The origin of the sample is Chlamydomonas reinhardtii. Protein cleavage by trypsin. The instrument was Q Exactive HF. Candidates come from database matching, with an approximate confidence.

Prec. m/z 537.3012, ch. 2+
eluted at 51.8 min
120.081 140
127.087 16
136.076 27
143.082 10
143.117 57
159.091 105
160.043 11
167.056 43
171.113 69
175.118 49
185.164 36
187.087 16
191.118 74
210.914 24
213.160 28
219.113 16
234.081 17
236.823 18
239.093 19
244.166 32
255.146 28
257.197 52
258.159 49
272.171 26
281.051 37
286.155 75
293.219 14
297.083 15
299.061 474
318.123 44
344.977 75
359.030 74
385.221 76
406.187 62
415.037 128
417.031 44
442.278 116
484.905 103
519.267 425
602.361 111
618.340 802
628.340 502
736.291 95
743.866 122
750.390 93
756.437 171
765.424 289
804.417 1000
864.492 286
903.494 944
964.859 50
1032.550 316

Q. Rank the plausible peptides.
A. AVVWVLAC[+57.0215]R
Estimated confidence: 99%

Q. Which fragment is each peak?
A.
- 143.117: a2
- 159.091: immonium W
- 171.113: b2
- 175.118: y1
- 185.164: int VL-CO
- 213.160: int VL
- 258.159: int VW-CO
- 286.155: int VW
- 318.123: y2-NH3
- 385.221: int VVW
- 406.187: y3
- 519.267: y4
- 618.340: y5
- 804.417: y6
- 903.494: y7
Apparently also in the isolation window: AFGDWEFKGEGLPR (3+), giving b2 219.113, y2 272.171, y4 442.278, y6 628.340, y7 756.437, y9 1032.550